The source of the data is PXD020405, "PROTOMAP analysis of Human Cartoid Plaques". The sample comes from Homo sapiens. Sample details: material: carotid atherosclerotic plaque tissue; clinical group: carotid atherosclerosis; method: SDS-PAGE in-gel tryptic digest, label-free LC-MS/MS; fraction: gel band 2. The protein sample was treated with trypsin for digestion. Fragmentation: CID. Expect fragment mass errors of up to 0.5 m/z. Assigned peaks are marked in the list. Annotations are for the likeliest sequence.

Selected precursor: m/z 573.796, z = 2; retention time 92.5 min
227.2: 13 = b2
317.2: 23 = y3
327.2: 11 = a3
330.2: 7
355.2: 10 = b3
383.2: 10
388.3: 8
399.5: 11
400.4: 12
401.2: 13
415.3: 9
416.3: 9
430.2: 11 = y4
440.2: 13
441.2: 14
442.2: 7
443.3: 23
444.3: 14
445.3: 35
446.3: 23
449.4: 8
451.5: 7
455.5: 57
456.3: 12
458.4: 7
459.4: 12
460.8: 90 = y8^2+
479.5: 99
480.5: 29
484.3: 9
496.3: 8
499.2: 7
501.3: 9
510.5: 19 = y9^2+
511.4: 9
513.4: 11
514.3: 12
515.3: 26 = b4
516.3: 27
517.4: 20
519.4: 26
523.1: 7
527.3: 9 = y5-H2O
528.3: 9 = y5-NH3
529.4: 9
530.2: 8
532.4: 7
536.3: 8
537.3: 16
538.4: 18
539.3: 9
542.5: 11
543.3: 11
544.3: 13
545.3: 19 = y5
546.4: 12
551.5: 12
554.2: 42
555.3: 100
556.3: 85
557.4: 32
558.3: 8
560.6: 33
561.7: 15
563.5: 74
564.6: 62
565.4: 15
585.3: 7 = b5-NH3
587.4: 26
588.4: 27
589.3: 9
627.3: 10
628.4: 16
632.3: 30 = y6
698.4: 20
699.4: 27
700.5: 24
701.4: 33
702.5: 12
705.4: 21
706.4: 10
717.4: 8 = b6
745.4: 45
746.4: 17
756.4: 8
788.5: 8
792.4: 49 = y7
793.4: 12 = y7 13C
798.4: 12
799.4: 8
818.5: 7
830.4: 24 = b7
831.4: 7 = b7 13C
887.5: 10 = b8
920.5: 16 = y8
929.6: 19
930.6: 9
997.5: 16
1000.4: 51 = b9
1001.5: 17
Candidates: {"[+27.9949]-VVQC[+57.0215]SDLGLK": "85%"}
Elemental formula: C48H83N13O17S | Theoretical neutral mass: 1145.5751 Da | Explained intensity: 22% | Cleavages seen: 9 of 9 | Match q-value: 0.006 | Stretches of unproven order: none